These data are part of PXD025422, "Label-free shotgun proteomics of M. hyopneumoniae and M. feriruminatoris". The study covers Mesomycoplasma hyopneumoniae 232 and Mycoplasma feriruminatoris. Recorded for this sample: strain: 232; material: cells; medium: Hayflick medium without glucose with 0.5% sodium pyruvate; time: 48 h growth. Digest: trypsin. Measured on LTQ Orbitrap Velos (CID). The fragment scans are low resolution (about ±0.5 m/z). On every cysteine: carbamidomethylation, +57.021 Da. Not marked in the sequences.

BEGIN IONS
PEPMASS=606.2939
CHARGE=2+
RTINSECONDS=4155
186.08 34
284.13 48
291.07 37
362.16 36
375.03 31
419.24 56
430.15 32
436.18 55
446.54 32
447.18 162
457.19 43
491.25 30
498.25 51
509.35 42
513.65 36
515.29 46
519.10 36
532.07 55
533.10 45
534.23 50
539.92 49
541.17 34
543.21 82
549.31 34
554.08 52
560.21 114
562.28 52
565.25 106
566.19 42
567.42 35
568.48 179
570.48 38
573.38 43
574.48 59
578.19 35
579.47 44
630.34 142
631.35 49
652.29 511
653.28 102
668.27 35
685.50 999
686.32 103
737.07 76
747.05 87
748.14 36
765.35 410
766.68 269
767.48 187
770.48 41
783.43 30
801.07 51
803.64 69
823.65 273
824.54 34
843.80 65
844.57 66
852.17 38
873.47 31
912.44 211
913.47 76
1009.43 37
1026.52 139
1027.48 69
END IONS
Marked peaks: y5 at 652.29, y6 at 765.35, y7 at 912.44, b4 at 447.18, b6-NH3 at 630.34, y8 at 1026.52, b5 at 560.21, y4 at 565.25, y5 13C at 653.28, b5-NH3 at 543.21, y7 13C at 913.47, y8 13C at 1027.48, y3 at 436.18, b6-NH3 13C at 631.35, y4 13C at 566.19, y9(2+) at 549.31, b2 at 186.08, b4-NH3 at 430.15
Peptide: NANFLSENFR (99%)
Modified residues: none; Mass error: +0.1 ppm; Explained intensity: 38%; Backbone bonds with an ion: 7 of 9; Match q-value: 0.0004; From protein: tRNA-specific 2-thiouridylase MnmA (mnmA, Q600M2); Residues: 291-300; Organism: Mesomycoplasma hyopneumoniae; Observed mass: 1210.573 Da; Stretches of unproven order: N8-R10